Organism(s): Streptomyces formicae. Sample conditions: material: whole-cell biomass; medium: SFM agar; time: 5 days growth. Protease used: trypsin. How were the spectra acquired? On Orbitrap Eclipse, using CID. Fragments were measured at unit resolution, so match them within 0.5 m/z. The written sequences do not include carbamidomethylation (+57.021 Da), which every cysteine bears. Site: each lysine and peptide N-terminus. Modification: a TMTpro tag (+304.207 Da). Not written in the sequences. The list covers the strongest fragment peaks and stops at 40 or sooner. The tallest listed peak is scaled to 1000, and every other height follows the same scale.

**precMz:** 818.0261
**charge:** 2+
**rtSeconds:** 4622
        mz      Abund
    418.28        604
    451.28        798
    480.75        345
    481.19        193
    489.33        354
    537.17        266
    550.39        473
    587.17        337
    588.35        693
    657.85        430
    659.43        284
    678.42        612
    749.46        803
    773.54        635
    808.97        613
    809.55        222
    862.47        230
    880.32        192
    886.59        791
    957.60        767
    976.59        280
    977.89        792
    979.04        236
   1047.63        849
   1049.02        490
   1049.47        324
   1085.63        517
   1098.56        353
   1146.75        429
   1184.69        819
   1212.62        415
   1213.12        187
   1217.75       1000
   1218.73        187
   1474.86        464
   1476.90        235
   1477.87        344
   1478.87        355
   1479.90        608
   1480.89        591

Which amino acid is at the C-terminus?
K, that is, lysine.

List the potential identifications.
IAVANIAGAVK
Est. probability: 99%

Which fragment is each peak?
b1: 418.28
y1: 451.28
b2: 489.33
y2: 550.39
b3: 588.35
b4: 659.43
y4: 678.42
y5: 749.46
b5: 773.54
precursor-H2O²⁺: 808.97
y6: 862.47
b6: 886.59
b7: 957.60
y7: 976.59
y8: 1047.63
b9: 1085.63
y9: 1146.75
b10: 1184.69
y10: 1217.75
y10 isotope: 1218.73

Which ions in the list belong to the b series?
b1, b2, b3, b4, b5, b6, b7, b9 and b10.

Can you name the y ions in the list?
y1, y2, y4, y5, y6, y7, y8, y9 and y10.

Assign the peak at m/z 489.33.
Ion: b2. m/z: 489.33. Corresponds to the first 2 residues (IA), charge 1+.